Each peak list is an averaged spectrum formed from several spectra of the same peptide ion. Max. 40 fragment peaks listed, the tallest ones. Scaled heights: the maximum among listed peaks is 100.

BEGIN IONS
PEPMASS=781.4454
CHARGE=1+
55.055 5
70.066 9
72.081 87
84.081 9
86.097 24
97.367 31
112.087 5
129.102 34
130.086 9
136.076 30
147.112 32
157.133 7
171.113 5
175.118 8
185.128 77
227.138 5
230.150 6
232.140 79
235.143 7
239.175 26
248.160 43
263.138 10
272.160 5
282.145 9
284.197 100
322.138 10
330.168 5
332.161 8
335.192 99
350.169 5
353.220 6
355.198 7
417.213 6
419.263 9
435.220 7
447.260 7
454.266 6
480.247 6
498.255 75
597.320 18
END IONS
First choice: LAVYSTK
Confidence: 99%
Modifications: none; Chemical formula: C36H60N8O11; Intensity explained: 75%; Cleavages seen: 5 of 6; Organism: Escherichia coli; Order not fixed by the main ion series: L1-A2
What each peak is:
ion	m/z
V immonium	72.081
K-NH3 immonium	84.081
L/I immonium	86.097
y1-H2O	129.102
Y immonium	136.076
y1	147.112
a2	157.133
AV internal	171.113
b2	185.128
y2-H2O	230.150
VY-CO internal	235.143
y2	248.160
VY internal	263.138
b3	284.197
VYS-H2O internal	332.161
y3	335.192
VYS internal	350.169
a4	419.263
b4	447.260
y4-H2O	480.247
y4	498.255
y5	597.320

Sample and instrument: The sample was prepared from Escherichia coli. How were the ions fragmented? By HCD.